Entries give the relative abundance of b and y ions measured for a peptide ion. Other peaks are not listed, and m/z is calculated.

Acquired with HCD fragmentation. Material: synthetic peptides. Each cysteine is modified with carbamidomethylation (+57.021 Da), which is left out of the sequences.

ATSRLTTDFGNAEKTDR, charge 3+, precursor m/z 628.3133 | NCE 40
```
173.092 [18] = b2
175.119 [91] = y1
260.148 [4] = y4^2+
290.146 [14] = y2
324.669 [3] = y5^2+
360.188 [10] = y6^2+
391.194 [53] = y3
416.225 [19] = b4
423.719 [3] = b8^2+
445.720 [6] = y8^2+
519.289 [52] = y4
529.309 [6] = b5
618.304 [1] = b12^2+
648.331 [36] = y5
719.368 [30] = y6
731.405 [6] = b7
833.411 [14] = y7
846.432 [100] = b8
855.924 [2] = y15^2+
890.433 [22] = y8
906.448 [2] = y16^2+
993.500 [5] = b9
1037.501 [5] = y9
1050.521 [16] = b10
1152.528 [1] = y10
1164.564 [6] = b11
```

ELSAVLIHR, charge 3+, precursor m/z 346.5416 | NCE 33
```
156.593 [3] = y2^2+
175.119 [58] = y1
213.135 [2] = y3^2+
269.677 [9] = y4^2+
312.178 [44] = y2
319.211 [7] = y5^2+
354.729 [2] = y6^2+
425.262 [75] = y3
538.346 [100] = y4
637.414 [35] = y5
708.452 [5] = y6
795.484 [4] = y7
```

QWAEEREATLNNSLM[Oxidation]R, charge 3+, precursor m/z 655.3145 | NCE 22
```
175.119 [3] = y1
315.145 [18] = b2
318.660 [2] = y5^2+
322.154 [5] = y2
375.682 [14] = y6^2+
386.182 [3] = b3
432.224 [12] = y7^2+
435.238 [12] = y3
482.748 [7] = y8^2+
522.270 [19] = y4
551.252 [9] = b9^2+
636.313 [30] = y5
660.838 [7] = y11^2+
664.815 [5] = b11^2+
725.359 [21] = y12^2+
750.356 [56] = y6
765.353 [2] = b13^2+
789.881 [23] = y13^2+
825.399 [100] = y14^2+
863.440 [12] = y7
918.439 [9] = y15^2+
964.488 [10] = y8
1101.496 [2] = b9
```

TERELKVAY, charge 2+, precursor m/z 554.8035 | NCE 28
```
182.081 [28] = y1
231.098 [2] = b2
253.118 [48] = y2
352.187 [5] = y3
379.214 [17] = b6^2+
387.199 [2] = b3
428.748 [59] = b7^2+
439.758 [4] = y7^2+
464.267 [100] = b8^2+
480.282 [3] = y4
516.241 [5] = b4
593.366 [2] = y5
629.325 [26] = b5
757.420 [59] = b6
856.489 [42] = b7
878.509 [1] = y7
927.526 [5] = b8
```

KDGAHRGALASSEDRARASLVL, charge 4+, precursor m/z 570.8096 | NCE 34
```
132.102 [8] = y1
231.170 [4] = y2
244.129 [3] = b2
397.207 [1] = b8^2+
443.285 [14] = y8^2+
500.799 [19] = y9^2+
539.297 [1] = y16^3+
591.331 [2] = y17^3+
593.638 [2] = b17^3+
608.836 [1] = y11^2+
637.017 [6] = y18^3+
640.821 [2] = b13^2+
652.352 [3] = y12^2+
660.696 [3] = y19^3+
665.348 [3] = b6
679.703 [58] = y20^3+
684.023 [2] = b20^3+
687.870 [6] = y13^2+
718.045 [100] = y21^3+
722.369 [2] = b7
729.462 [1] = y7
744.412 [2] = y14^2+
808.442 [6] = y16^2+
```

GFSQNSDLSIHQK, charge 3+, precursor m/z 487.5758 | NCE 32
```
147.113 [17] = y1
205.097 [60] = b2
206.619 [3] = y3^2+
275.171 [33] = y2
292.129 [10] = b3
306.677 [10] = y5^2+
363.219 [23] = y6^2+
412.230 [97] = y3
420.732 [3] = y7^2+
464.248 [20] = y8^2+
521.270 [33] = y9^2+
525.314 [33] = y4
585.299 [7] = y10^2+
593.778 [10] = b11^2+
612.346 [100] = y5
628.815 [50] = y11^2+
725.430 [43] = y6
840.457 [30] = y7
927.489 [37] = y8
1041.532 [63] = y9
```

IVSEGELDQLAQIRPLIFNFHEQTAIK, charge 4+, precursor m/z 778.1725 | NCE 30
```
147.113 [17] = y1
213.160 [68] = b2
260.197 [4] = y2
300.192 [10] = b3
413.725 [4] = y7^2+
487.259 [2] = y8^2+
560.340 [3] = y5
676.046 [3] = y17^3+
689.383 [11] = y6
713.741 [8] = y18^3+
756.427 [9] = y19^3+
779.425 [8] = y13^2+
794.769 [15] = y20^3+
826.442 [18] = y7
832.464 [34] = y21^3+
857.475 [25] = y14^2+
875.478 [10] = y22^3+
894.485 [42] = y23^3+
914.017 [27] = y15^2+
937.499 [4] = y24^3+
966.510 [34] = y25^3+
973.510 [3] = y8
978.047 [28] = y16^2+
1013.565 [100] = y17^2+
1070.107 [39] = y18^2+
1087.553 [5] = y9
1134.137 [30] = y19^2+
1191.650 [72] = y20^2+
1234.621 [8] = y10
1248.192 [33] = y21^2+
1341.224 [23] = y23^2+
```

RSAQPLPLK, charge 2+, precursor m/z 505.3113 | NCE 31
```
147.113 [27] = y1
222.122 [7] = b4^2+
260.197 [9] = y2
270.648 [23] = b5^2+
315.178 [2] = b3
327.190 [15] = b6^2+
357.250 [59] = y3
375.716 [6] = b7^2+
443.236 [56] = b4
540.289 [3] = b5
567.386 [3] = y5
653.373 [100] = b6
853.514 [2] = y8
863.510 [24] = b8
```

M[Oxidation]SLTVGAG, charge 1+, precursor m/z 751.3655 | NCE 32
```
147.076 [3] = y2
204.098 [9] = y3
235.075 [70] = b2
303.166 [6] = y4
348.159 [100] = b3
404.214 [9] = y5
449.206 [54] = b4
548.275 [9] = b5
605.296 [6] = b6
```

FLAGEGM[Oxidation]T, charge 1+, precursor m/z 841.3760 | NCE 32
```
261.160 [100] = b2
267.101 [58] = y2
324.122 [59] = y3
332.197 [27] = b3
389.218 [17] = b4
453.165 [12] = y4
510.186 [36] = y5
518.261 [20] = b5
575.282 [17] = b6
581.224 [58] = y6
```